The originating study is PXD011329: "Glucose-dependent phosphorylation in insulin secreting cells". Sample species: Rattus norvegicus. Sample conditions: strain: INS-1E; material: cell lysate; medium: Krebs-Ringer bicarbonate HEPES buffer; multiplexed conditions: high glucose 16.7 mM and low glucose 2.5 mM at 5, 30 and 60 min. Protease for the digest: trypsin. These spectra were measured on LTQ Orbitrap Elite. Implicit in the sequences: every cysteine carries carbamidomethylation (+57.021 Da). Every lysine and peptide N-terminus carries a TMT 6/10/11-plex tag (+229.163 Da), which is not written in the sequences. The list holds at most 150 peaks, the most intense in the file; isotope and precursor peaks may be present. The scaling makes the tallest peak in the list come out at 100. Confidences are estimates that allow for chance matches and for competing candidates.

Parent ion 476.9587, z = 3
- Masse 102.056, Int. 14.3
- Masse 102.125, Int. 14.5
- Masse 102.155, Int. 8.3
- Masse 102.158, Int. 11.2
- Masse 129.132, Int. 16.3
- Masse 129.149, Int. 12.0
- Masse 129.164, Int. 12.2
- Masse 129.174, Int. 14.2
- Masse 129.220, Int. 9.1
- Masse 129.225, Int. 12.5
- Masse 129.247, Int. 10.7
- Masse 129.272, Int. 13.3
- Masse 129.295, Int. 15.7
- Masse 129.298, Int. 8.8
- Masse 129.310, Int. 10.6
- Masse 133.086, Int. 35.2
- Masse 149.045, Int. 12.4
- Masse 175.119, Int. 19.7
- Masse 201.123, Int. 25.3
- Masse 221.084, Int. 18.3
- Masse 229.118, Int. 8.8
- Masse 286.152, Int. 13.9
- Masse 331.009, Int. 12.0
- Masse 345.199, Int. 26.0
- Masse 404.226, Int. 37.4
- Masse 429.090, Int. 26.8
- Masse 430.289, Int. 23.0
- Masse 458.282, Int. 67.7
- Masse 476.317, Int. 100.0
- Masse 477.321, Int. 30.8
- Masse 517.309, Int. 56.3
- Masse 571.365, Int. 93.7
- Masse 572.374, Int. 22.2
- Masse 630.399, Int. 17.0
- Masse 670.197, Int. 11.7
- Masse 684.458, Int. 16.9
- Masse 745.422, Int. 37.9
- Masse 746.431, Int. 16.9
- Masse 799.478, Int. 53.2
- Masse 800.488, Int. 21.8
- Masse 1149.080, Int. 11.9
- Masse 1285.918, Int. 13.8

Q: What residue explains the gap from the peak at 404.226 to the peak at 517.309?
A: The residue matching the gap of 113.083 is leucine or isoleucine (L/I), residue mass 113.084.

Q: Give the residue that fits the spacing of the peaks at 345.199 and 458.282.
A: Observed difference: 113.083. Matching residue: leucine or isoleucine (L/I). Residue mass: 113.084.

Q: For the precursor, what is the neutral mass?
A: Result 1427.854 Da; calc: (m/z − 1.00728) × 3.

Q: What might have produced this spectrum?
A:
1. DLLIDILTQR - confident

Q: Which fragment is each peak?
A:
- 571.365: b3
- 458.282: b2
- 517.309: y4
- 799.478: b5
- 745.422: y6
- 404.226: y3
- 345.199: b1
- 201.123: int ID-CO
- 430.289: a2
- 800.488: b5 isotope
- 175.119: y1
- 630.399: y5
- 684.458: b4
- 746.431: y6 isotope
- 129.132: tag reporter
- 286.152: y2-NH3
- 229.118: int ID